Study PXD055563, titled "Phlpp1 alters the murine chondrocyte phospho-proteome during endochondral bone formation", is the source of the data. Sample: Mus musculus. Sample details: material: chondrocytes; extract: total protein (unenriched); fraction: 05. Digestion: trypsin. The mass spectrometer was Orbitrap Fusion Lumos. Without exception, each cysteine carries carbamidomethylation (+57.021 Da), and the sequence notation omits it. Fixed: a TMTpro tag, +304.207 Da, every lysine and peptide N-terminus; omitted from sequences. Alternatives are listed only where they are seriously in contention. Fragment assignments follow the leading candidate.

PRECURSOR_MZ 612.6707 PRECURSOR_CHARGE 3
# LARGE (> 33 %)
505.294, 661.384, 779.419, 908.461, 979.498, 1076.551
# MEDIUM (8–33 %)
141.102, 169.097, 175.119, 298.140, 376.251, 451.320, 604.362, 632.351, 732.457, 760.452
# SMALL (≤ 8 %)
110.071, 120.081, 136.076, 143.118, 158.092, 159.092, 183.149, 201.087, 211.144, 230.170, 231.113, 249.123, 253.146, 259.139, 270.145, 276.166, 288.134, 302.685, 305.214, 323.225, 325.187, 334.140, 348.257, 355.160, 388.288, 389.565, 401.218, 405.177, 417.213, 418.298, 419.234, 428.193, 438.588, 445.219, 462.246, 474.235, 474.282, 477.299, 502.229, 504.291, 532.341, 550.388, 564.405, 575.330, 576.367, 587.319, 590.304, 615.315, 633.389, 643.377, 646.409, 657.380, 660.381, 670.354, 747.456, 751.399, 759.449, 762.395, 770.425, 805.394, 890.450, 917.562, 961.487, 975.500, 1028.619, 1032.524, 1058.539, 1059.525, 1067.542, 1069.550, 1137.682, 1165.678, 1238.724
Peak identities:
175.119: y1 +R
276.166: y2 +T
462.246: y3 +W
575.330: y4 +I
632.351: y5 +G
779.419: y6 +F
908.461: y7 +E
979.498: y8 +A
1076.551: y9 +P
376.251: b1 +A
505.294: b2 +E
604.362: b3 +V
661.384: b4 +G
760.452: b5 +V
158.092: y1-NH3
259.139: y2-NH3
445.219: y3-NH3
762.395: y6-NH3
890.450: y7-H2O
961.487: y8-H2O
1058.539: y9-H2O
1059.525: y9-NH3
643.377: b4-H2O
348.257: a1
477.299: a2
576.367: a3
633.389: a4
732.457: a5
141.102: int PA-CO
169.097: int PA
201.087: int AE
288.134: int WT
298.140: int PAE
325.187: int GVPA
334.140: int EFG
401.218: int IWT
405.177: int AEFG
502.229: int PAEFG
615.315: int PAEFGI
120.081: immonium F
159.092: immonium W
305.214: whole tag
Leading candidate: AEVGVPAEFGIWTR
Confidence: very strong, 99%
PTMs: only the fixed ones
Formula: C79[13C]7H131N19[15N]2O23
Monoisotopic mass: 1834.9902 Da
Mass error: +0.0 ppm
Matched intensity: 84%
Backbone bonds with an ion: 13 of 13
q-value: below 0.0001
Source protein: Filamin-A (Flna, Q8BTM8)
Measured neutral mass: 1834.990 Da
Order taken from the database: none